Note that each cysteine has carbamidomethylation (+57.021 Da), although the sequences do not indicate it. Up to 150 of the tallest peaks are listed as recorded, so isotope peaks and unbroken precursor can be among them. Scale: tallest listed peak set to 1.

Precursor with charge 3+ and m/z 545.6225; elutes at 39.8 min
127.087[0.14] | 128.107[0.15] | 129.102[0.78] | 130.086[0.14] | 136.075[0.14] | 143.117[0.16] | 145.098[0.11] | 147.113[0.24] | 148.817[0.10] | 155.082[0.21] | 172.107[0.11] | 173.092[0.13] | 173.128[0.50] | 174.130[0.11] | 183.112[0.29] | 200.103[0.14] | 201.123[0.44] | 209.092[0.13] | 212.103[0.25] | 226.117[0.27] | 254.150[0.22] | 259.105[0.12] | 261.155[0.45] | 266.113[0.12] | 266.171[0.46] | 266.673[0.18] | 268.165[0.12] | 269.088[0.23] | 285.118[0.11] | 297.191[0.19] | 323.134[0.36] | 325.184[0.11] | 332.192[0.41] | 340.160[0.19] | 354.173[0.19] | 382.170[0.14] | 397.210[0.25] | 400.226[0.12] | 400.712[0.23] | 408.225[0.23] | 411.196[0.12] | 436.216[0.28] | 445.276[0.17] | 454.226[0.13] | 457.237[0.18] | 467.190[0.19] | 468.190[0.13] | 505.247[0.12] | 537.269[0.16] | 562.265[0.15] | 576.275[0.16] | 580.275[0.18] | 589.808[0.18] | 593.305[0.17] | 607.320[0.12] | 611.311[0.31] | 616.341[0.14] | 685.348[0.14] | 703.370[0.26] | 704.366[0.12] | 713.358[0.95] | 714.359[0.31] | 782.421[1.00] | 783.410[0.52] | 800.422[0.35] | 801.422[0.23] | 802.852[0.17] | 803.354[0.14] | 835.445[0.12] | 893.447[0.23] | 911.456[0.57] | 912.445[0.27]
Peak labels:
mz,ion
127.087,int GP-CO
129.102,y1-H2O
130.086,y1-NH3
145.098,int TA-CO
147.113,y1
155.082,int GP
172.107,int AQ-CO
173.092,int TA
173.128,a2
174.130,a2 13C
183.112,b2-H2O
200.103,int AQ
201.123,b2
209.092,int E(-h2o)P
212.103,int GPG
254.150,b3-H2O
261.155,y2
268.165,int PGL
325.184,int GPGL
332.192,y3
340.160,int QGPG
354.173,int AQGP
400.712,y8(2+)
445.276,y4
457.237,b5
537.269,b6-NH3
589.808,y12(2+)
593.305,b7-H2O
611.311,b7
616.341,y6
685.348,y7-H2O
703.370,y7
782.421,y8-H2O
783.410,y8-NH3
800.422,y8
801.422,y8 13C
893.447,y9-H2O
911.456,y9
Peptide: VTAQGPGLE(-h2o)PSGNIANK, 80% or VTAQGPGLEPS(-h2o)GNIANK, 10%
Same sequence; the site is what is uncertain.
Source protein: Filamin-A (FLNA, P21333); Position in protein: 384-400; Protein's organism: Homo sapiens; Neutral mass: 1633.846 Da

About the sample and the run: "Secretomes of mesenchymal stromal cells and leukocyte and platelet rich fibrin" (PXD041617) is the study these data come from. The sample was sourced from Homo sapiens. Sample details: material: L-PRF conditioned medium; extract: conditioned medium, 3 kDa ultrafiltration. Digestion protease: trypsin. Instrument: LTQ Orbitrap Elite; fragmentation: HCD.